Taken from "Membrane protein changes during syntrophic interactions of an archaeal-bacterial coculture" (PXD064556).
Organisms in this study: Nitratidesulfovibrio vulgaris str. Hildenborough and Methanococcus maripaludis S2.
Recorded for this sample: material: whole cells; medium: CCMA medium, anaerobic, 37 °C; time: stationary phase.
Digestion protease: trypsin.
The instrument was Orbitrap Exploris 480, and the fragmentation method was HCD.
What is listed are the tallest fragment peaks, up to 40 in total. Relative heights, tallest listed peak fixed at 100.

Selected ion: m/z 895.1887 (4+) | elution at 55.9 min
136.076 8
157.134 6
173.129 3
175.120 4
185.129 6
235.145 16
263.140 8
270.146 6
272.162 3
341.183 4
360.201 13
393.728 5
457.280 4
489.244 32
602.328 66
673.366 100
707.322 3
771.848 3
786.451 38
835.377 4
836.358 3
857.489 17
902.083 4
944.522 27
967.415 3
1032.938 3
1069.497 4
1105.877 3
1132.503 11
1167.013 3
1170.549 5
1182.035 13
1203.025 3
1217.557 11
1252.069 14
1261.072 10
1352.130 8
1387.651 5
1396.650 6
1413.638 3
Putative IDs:
1. VYSATERDFTNEEEDFMKAVASISAIAIENAR, secure, 99%
Modified residues: none
Theoretical neutral mass: 3576.7042 Da
Mass error: +6.0 ppm
Share of listed intensity explained: 94%
Source protein: GAF domain protein (DVU_0566, Q72EL2)
Organism: Nitratidesulfovibrio vulgaris
Neutral mass: 3576.726 Da
Order not shown by the fragments: V1-Y2, S3-F9, N11-E12, D15-F16, K18-A19, N30-A31
Assignments:
m/z 175.120: y1
m/z 360.201: y3
m/z 489.244: y4
m/z 602.328: y5
m/z 673.366: y6
m/z 786.451: y7
m/z 393.728: y7^2
m/z 857.489: y8
m/z 944.522: y9
m/z 1105.877: y30^3
m/z 263.140: b2
m/z 1069.497: b9
m/z 1170.549: b10
m/z 1413.638: b12
m/z 707.322: b12^2
m/z 771.848: b13^2
m/z 836.358: b14^2
m/z 967.415: b16^2
m/z 1032.938: b17^2
m/z 1132.503: b19^2
m/z 1182.035: b20^2
m/z 1217.557: b21^2
m/z 1261.072: b22^2
m/z 1396.650: b25^2
m/z 1252.069: b22-H2O^2
m/z 1352.130: b24-H2O^2
m/z 1387.651: b25-H2O^2
m/z 235.145: a2
m/z 157.134: AI-CO internal
m/z 185.129: AI internal
m/z 272.162: ASI internal
m/z 136.076: imm(Y)